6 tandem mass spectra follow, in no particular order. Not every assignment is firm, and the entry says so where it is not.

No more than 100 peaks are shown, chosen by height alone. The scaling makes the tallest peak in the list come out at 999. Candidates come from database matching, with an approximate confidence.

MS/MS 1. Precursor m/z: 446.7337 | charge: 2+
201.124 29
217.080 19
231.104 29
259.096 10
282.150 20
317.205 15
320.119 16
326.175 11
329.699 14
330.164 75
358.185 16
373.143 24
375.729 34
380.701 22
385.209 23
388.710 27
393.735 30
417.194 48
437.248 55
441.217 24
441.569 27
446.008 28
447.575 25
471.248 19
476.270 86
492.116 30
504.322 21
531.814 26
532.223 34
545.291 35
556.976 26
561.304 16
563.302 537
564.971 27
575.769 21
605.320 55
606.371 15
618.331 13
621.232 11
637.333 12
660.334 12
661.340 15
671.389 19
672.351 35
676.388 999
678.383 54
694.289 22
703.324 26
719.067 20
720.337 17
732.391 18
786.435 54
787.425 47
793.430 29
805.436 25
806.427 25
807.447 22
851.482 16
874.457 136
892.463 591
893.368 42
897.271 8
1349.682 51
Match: SELSDK[hydroxyisobutyryl]K (65%); SELSDKK[hydroxyisobutyryl] (25%)
Positional isomers that this scan does not fully resolve.
Source protein: Unconventional myosin-Ic (Myo1c, Q9WTI7)
Neutral mass: 891.453 Da
Matched peaks (top candidate): internal LS (201.124); b2 (217.080); y4++ (282.150); b3 (330.164); b4 (417.194); y3 (476.270); b5 (532.223); y4-H2O (545.291); y4 (563.302); y5 (676.388); y6-H2O (787.425); y6 (805.436); p (892.463)

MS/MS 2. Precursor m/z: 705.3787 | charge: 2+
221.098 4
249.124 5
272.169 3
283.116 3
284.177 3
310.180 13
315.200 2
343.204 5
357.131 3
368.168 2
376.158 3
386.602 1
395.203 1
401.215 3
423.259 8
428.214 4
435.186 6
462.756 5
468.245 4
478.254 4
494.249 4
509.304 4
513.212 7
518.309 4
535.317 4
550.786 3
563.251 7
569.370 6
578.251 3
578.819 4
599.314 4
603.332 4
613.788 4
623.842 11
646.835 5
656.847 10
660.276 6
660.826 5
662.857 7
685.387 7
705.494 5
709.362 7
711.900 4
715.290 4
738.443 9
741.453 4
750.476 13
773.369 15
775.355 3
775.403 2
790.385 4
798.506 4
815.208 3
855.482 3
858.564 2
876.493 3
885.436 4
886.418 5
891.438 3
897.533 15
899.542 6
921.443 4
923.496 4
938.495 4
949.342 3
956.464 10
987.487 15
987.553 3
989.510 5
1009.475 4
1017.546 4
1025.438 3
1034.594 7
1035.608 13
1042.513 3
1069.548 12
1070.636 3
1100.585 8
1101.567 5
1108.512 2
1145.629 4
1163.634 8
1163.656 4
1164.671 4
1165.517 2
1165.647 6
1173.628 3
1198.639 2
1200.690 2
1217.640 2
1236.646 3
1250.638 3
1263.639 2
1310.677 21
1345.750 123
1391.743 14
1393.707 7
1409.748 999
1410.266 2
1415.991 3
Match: VM[Oxidation]EHFIK[hydroxyisobutyryl]LYK (40%); other (60%)
Neutral mass: 1408.743 Da
Matched peaks: y2 (310.180); b3 (376.158); y3 (423.259); b7++ (494.249); b4 (513.212); b8++ (550.786); y9-H2O++ (646.835); b5 (660.276); b6-CH4SO (709.362); y5 (750.476); b6 (773.369); y6 (897.533); b7-CH4SO (923.496); b7 (987.487); y7 (1034.594); b8 (1100.585); y8-H2O (1145.629); y8 (1163.634); b9 (1263.639); y9 (1310.677); p (1409.748)

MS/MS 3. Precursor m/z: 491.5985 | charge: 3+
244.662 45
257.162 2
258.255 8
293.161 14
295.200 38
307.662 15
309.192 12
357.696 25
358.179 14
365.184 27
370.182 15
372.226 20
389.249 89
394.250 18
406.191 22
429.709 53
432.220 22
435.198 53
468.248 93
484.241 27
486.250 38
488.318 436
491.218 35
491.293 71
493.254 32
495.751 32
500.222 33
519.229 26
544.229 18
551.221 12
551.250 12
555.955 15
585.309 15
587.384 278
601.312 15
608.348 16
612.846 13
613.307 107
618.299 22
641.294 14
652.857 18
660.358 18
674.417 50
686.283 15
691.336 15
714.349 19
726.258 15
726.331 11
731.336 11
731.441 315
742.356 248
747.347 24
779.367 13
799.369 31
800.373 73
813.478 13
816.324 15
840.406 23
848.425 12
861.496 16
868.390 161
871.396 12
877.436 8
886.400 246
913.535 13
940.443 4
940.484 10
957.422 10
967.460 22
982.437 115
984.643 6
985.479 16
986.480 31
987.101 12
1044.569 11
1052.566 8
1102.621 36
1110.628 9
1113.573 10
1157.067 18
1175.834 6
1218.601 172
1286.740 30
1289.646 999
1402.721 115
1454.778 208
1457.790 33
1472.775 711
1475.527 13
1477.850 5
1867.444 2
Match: TFHNLEGSVVK[hydroxyisobutyryl]R (90%)
Source protein: Endoplasmic reticulum metallopeptidase 1 (Ermp1, Q3UVK0)
Neutral mass: 1471.774 Da
Matched peaks: y3++ (244.662); y2-NH3 (372.226); y2 (389.249); y3 (488.318); b4 (500.222); a5 (585.309); y4 (587.384); b5 (613.307); y5 (674.417); y6 (731.441); b6 (742.356); b7 (799.369); b8-H2O (868.390); b8 (886.400); b9-H2O (967.460); b9 (985.479); p (1472.775)

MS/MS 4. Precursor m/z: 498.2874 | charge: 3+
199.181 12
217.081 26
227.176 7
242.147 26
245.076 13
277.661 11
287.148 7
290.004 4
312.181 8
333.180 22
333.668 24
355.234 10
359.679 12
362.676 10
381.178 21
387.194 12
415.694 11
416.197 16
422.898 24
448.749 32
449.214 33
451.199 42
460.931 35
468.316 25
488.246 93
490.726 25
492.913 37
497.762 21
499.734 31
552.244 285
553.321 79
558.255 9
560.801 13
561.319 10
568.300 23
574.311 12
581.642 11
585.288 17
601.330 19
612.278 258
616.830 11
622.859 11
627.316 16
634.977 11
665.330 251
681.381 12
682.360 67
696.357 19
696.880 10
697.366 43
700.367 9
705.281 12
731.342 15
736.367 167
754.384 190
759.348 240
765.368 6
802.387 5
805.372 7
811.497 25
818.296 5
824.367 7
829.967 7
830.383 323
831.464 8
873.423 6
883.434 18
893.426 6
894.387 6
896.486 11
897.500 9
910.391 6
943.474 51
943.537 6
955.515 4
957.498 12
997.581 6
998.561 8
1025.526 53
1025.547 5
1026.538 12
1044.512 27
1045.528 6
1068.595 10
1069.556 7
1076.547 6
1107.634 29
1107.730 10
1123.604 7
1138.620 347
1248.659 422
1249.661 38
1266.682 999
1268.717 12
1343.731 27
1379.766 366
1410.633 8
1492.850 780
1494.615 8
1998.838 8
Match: ILQIEK[hydroxyisobutyryl]EGAIHR (90%)
Neutral mass: 1491.840 Da
Matched peaks: a2 (199.181); b2 (227.176); y2 (312.181); b3 (355.234); y10+++ (422.898); y7++ (448.749); b4 (468.316); y5 (553.321); y9-H2O++ (560.801); y6-NH3 (665.330); y11-H2O++ (681.381); y6 (682.360); b6 (811.497); y7 (896.486); y8 (1025.526); y8 isotope (1026.538); b9 (1068.595); y9 (1138.620); y10-H2O (1248.659); y10-H2O isotope (1249.661); y10 (1266.682); y11 (1379.766); p (1492.850)

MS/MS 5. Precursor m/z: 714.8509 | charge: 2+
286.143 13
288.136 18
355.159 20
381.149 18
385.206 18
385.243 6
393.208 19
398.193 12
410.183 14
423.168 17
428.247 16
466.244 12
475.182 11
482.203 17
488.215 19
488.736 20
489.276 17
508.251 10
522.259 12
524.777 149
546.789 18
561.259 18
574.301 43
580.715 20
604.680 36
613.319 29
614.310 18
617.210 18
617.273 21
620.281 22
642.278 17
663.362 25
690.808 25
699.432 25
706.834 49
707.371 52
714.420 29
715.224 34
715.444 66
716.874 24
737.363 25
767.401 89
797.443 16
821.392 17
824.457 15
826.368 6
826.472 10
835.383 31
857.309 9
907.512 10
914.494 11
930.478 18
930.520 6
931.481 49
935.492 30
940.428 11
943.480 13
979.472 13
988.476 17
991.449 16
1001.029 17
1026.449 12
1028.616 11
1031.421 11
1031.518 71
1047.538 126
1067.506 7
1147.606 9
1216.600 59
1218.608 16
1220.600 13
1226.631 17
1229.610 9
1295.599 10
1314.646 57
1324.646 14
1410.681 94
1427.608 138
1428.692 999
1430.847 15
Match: NPWTYSK[hydroxyisobutyryl]QYR (40%); other (60%)
Neutral mass: 1427.687 Da
Matched peaks: b3-NH3 (381.149); y3 (466.244); b4-NH3 (482.203); y5 (767.401); y6 (930.478); y7 (1031.518); y9 (1314.646); p (1428.692)

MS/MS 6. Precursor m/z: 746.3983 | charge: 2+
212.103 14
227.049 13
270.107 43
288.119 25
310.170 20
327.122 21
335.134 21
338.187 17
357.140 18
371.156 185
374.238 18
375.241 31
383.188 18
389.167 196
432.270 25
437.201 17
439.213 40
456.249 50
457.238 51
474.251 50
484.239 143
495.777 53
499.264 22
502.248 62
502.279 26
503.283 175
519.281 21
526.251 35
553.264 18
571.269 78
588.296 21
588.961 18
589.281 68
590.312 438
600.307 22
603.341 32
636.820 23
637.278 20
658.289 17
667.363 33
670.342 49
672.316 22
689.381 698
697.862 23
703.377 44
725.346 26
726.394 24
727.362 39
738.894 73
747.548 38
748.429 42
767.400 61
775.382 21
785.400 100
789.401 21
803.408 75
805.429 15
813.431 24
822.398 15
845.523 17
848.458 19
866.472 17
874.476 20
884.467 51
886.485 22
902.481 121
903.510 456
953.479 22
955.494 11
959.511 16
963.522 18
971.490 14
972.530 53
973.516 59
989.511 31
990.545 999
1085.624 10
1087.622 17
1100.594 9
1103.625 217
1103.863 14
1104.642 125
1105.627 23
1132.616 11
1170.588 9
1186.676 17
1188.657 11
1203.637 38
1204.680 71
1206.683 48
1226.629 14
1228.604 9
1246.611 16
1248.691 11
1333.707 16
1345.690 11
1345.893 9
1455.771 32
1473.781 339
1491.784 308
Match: GTETISK[hydroxyisobutyryl]VSEQVK (90%)
Source protein: Peptidyl-prolyl cis-trans isomerase FKBP3 (Fkbp3, Q62446)
Neutral mass: 1490.782 Da
Matched peaks: b3-H2O (270.107); b3 (288.119); b4-H2O (371.156); y3 (374.238); b4 (389.167); a5 (474.251); b5-H2O (484.239); y8++ (495.777); b5 (502.248); y4 (503.283); b6-H2O (571.269); b6 (589.281); y5 (590.312); y11++ (667.363); y6 (689.381); b7-H2O (785.400); b7 (803.408); b8-H2O (884.467); y7-NH3 (886.485); b8 (902.481); y7 (903.510); b9-H2O (971.490); y8-H2O (972.530); y8-NH3 (973.516); b9 (989.511); y8 (990.545); y9-H2O (1085.624); y9 (1103.625); y10-H2O (1186.676); y10 (1204.680); b11-H2O (1228.604); b11 (1246.611); y11 (1333.707); b12 (1345.690); p (1491.784)

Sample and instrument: Sample organism: Mus musculus. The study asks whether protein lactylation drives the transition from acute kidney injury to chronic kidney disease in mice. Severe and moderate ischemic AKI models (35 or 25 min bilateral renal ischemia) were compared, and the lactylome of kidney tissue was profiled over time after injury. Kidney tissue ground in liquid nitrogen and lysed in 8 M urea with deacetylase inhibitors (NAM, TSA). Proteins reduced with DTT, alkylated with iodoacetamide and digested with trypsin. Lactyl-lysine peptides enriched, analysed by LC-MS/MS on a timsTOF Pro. Protease: trypsin. Instrument for these spectra: timsTOF Pro. Note that fragments of known charge are reported as if singly charged.